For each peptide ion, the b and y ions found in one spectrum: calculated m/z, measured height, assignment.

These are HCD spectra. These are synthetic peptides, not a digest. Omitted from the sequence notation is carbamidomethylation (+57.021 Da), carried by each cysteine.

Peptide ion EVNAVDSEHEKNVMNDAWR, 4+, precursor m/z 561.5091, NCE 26
175.119 2 y1
229.118 12 b2
361.198 8 y2
396.677 3 y6 2+
432.235 10 y3
510.237 1 y12 3+
539.248 12 y13 3+
547.262 14 y4
567.280 1 y9 2+
577.590 87 y14 3+
610.613 100 y15 3+
631.801 3 y10 2+
634.292 61 y16 3+
661.305 34 y5
672.306 68 y17 3+
700.330 9 y11 2+
705.329 1 y18 3+
792.346 22 y6
808.368 10 y13 2+
865.881 35 y14 2+
891.414 1 y7
915.415 19 y15 2+
950.934 4 y16 2+
1005.457 3 y8

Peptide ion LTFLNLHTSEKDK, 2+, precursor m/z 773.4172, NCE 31
147.113 34 y1
215.139 49 b2
262.140 64 y2
362.207 40 b3
390.235 32 y3
422.712 4 y7 2+
475.292 11 b4
479.254 2 y8 2+
519.277 11 y4
536.275 18 y9 2+
589.334 19 b5
592.817 40 y10 2+
606.309 34 y5
642.851 1 b11 2+
666.351 93 y11 2+
700.364 16 b12 2+
702.419 13 b6
707.357 67 y6
716.875 51 y12 2+
839.477 14 b7
844.416 100 y7
940.525 11 b8
957.500 42 y8
1027.557 4 b9
1071.543 89 y9
1156.600 9 b10
1184.627 36 y10
1284.695 8 b11
1331.695 31 y11
1399.722 8 b12
1432.743 2 y12

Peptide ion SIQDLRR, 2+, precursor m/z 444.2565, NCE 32
175.119 100 y1
201.123 41 b2
280.169 11 y4 2+
329.182 8 b3
331.220 5 y2
344.198 52 y5 2+
400.741 32 y6 2+
557.293 1 b5
559.331 18 y4
687.390 24 y5
713.394 27 b6

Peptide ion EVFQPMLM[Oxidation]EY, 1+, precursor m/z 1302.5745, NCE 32
182.081 2 y1
229.118 19 b2
311.124 5 y2
376.187 13 b3
458.159 39 y3
504.245 14 b4
571.243 21 y4
601.298 8 b5
702.284 4 y5
732.339 6 b6
799.336 100 y6
992.458 3 b8

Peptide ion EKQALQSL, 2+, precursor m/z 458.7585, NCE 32
132.102 68 y1
219.134 100 y2
258.145 10 b2
347.193 6 y3
386.203 12 b3
457.241 12 b4
570.325 12 b5
698.383 7 b6
785.415 4 b7
787.467 3 y7